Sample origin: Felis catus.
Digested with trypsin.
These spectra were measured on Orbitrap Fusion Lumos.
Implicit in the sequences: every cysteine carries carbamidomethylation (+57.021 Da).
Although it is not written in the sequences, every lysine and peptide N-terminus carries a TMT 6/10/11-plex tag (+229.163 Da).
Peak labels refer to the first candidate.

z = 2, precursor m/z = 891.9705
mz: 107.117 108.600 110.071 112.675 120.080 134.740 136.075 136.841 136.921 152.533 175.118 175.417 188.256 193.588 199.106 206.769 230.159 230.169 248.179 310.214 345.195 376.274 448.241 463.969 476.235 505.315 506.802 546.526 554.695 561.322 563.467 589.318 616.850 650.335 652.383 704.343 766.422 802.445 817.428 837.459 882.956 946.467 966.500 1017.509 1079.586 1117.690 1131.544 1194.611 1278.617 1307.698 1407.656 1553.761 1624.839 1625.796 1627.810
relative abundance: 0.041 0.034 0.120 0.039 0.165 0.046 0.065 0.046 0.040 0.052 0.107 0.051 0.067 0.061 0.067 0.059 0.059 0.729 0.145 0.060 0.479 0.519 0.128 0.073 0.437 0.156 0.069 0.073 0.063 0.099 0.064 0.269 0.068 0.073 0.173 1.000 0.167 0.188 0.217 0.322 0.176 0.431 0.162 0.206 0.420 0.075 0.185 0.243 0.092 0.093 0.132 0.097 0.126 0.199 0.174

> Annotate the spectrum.
120.080 immonium F, 230.169 tag ion, 345.195 b1, 376.274 y1, 448.241 a2, 476.235 b2, 505.315 y2, 561.322 a3, 589.318 b3, 652.383 y3, 704.343 b4, 766.422 y4, 817.428 b5, 837.459 y5, 882.956 p-H2O²⁺, 946.467 b6, 966.500 y6, 1017.509 b7, 1079.586 y7, 1131.544 b8, 1194.611 y8, 1278.617 b9, 1307.698 y9, 1407.656 b10

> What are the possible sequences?
DMIDLEANFEK
Match confidence: 99%

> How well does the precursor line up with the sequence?
The theoretical m/z is 891.9710, which gives an error of -0.6 ppm.